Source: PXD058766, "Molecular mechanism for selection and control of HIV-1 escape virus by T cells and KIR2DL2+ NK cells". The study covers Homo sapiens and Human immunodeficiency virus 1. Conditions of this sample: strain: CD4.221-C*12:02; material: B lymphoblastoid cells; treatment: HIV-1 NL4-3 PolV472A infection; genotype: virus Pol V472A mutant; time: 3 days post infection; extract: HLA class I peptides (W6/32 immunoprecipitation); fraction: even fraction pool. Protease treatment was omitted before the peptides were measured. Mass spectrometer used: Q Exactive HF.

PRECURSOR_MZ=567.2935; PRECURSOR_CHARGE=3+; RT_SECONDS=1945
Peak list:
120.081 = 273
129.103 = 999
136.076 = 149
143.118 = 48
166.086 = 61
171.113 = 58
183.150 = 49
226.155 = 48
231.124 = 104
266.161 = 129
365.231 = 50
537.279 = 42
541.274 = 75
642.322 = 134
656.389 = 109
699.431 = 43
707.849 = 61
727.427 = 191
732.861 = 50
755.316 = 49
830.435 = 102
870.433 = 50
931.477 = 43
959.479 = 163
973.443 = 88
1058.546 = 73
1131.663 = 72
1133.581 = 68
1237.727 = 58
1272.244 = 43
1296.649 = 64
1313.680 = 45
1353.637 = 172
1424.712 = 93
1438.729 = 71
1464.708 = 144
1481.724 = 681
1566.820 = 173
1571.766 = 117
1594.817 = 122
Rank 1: KHKVYACEVTHQGLS (0.99)
Monoisotopic mass: 1698.8512 Da; Precursor mass error: +4.4 ppm; Matched intensity: 57%; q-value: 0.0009; Order not fixed by the main ion series: K3-Y5
Marked peaks: 136.08 [Imm-Y]; 143.12 [GL-28 internal]; 171.11 [GL internal]; 266.16 [b_2]; 365.23 [HKV internal]; 541.27 [y_5]; 642.32 [y_6]; 656.39 [b_5]; 699.43 [a_6]; 727.43 [b_6]; 732.86 [b_13-17^2]; 830.44 [b_7]; 870.43 [y_8]; 931.48 [a_8]; 959.48 [b_8]; 973.44 [y_9]; 1058.55 [b_9]; 1296.65 [b_11]; 1424.71 [b_12]; 1464.71 [b_13-17]; 1481.72 [b_13]; 1566.82 [a_14]; 1571.77 [y_14]; 1594.82 [b_14]